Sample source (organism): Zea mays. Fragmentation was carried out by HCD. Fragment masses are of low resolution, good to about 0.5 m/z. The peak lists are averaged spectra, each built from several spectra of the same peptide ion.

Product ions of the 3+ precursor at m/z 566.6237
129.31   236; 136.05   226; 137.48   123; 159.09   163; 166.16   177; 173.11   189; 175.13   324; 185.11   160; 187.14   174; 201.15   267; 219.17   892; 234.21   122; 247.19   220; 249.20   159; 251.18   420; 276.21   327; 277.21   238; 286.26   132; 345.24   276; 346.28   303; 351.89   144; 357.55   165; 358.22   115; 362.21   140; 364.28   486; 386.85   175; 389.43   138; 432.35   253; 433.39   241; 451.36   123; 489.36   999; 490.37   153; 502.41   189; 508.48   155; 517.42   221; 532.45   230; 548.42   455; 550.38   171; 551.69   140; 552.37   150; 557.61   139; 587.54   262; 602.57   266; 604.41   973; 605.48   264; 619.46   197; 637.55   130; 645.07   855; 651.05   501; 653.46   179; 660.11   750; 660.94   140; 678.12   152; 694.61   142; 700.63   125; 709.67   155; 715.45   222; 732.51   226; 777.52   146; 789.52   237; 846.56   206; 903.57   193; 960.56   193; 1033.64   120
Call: IHLSVSTGGGGQDGSGLR
Reliability: firm, 99%
Modified residues: none; Elemental formula: C69H116N24O26; Explained intensity: 37%
Fragment matches: y1+ (175.13), b2+ (251.18), y3+ (345.24), b3-H2O+ (346.28), b3+ (364.28), y4+ (432.35), b4+ (451.36), y5+ (489.36), y5+ iso1 (490.37), b5+ (550.38), y6+ (604.41), b6-H2O+ (619.46), b6+ (637.55), y7-NH3+ or y16-H2O++ (715.45), y7+ (732.51), b8-H2O+ (777.52), y8+ (789.52), y9+ (846.56), y10+ (903.57), y11+ (960.56)